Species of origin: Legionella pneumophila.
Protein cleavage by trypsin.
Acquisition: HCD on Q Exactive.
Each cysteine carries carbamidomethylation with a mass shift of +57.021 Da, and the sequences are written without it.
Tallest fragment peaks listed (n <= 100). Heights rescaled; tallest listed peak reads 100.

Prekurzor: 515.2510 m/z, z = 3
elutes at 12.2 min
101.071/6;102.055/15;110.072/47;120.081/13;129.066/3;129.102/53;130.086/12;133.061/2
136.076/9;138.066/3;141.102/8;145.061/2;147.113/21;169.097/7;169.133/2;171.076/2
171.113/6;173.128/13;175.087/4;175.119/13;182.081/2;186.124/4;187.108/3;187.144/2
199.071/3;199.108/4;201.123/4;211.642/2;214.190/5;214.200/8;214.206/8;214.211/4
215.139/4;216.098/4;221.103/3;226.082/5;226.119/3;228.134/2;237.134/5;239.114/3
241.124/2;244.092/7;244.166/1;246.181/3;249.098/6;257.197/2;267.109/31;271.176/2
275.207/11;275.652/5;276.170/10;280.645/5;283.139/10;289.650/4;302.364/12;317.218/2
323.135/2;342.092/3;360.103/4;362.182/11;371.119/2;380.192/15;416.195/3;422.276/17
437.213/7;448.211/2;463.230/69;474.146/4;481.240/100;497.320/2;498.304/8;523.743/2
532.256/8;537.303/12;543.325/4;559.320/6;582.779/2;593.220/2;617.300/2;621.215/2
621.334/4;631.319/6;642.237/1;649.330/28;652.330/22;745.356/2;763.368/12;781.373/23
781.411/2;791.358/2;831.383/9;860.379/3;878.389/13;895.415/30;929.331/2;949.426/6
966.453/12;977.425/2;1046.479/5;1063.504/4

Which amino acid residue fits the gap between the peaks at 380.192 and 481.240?
The gap amounts to 101.048; the matching residue is threonine (T) at residue mass 101.048.

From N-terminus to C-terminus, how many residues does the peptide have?
Number of residues: 13.

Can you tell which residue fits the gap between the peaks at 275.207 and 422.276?
Gap 147.069: phenylalanine (F), residue mass 147.068.

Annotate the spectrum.
147.113  y1 +K
275.207  y2 +K
422.276  y3 +F
211.642  y3²⁺
537.303  y4 +D
652.330  y5 +D
781.373  y6 +E
895.415  y7 +N
448.211  y7²⁺
966.453  y8 +A
1063.504  y9 +P
532.256  y9²⁺
582.779  y10²⁺ +T
267.109  b2 +HE
380.192  b3 +L
481.240  b4 +T
241.124  b4²⁺
289.650  b5²⁺ +P
649.330  b6 +A
763.368  b7 +N
129.102  y1-H2O
130.086  y1-NH3
257.197  y2-H2O
878.389  y7-NH3
949.426  y8-NH3
1046.479  y9-NH3
523.743  y9-NH3²⁺
249.098  b2-H2O
362.182  b3-H2O
463.230  b4-H2O
280.645  b5-H2O²⁺
631.319  b6-H2O
745.356  b7-H2O
239.114  a2
621.334  a6
141.102  internal PA-CO
169.097  internal PA
171.113  internal TP-CO
187.144  internal LT-CO
199.108  internal TP
215.139  internal LT
216.098  internal NE-CO
226.082  internal NE-H2O
244.092  internal NE
276.170  internal FK
283.139  internal PAN
342.092  internal EDD-H2O
360.103  internal EDD
474.146  internal NEDD
642.237  internal PANEDD
102.055  immonium E
110.072  immonium H
120.081  immonium F

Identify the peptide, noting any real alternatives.
* HELTPANEDDFKK (high, 99%)

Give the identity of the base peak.
The signal at m/z 481.240 is annotated b4: the first 4 residues (HELT), charge 1+.

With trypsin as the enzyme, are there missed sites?
1; cleavage was missed after K12.